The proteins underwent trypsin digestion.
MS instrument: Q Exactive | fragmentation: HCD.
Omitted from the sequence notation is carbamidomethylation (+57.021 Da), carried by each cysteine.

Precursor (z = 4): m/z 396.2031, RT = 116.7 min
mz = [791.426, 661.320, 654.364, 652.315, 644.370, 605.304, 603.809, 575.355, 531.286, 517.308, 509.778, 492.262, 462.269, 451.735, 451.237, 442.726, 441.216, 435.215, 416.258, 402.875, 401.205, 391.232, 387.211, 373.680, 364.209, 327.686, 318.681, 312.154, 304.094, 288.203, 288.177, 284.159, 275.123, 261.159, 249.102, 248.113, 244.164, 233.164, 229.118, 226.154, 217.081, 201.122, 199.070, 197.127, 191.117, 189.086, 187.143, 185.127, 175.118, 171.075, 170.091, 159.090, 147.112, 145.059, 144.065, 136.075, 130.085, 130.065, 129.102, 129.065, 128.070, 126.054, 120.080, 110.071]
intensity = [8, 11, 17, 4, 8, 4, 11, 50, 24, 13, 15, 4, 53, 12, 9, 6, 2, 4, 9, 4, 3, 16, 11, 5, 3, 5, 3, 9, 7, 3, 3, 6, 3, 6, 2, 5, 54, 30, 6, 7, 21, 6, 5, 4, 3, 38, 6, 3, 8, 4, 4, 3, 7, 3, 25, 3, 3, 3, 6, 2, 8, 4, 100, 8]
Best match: FIDGMVQHHTGALR
Confidence: near certain
Chemical formula: C69H108N22O19S; Theoretical neutral mass: 1580.7882 Da; Intensity explained: 40%; Cleavages seen: 9 of 13; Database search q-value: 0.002
Matched peaks: 110.07 H immonium, 120.08 F immonium, 175.12 y1, 233.16 a2, 261.16 b2, 288.20 y2, 304.09 internal DGM, 318.68 y6-H2O^2, 327.69 y6^2, 387.21 y7-H2O^2, 402.88 y11^3, 416.26 y4, 441.22 y12^3, 451.24 y8-H2O^2, 451.74 y8-NH3^2, 509.78 y9^2, 517.31 y5, 603.81 y11^2, 652.32 y12-H2O^2, 654.36 y6, 661.32 y12^2, 791.43 y7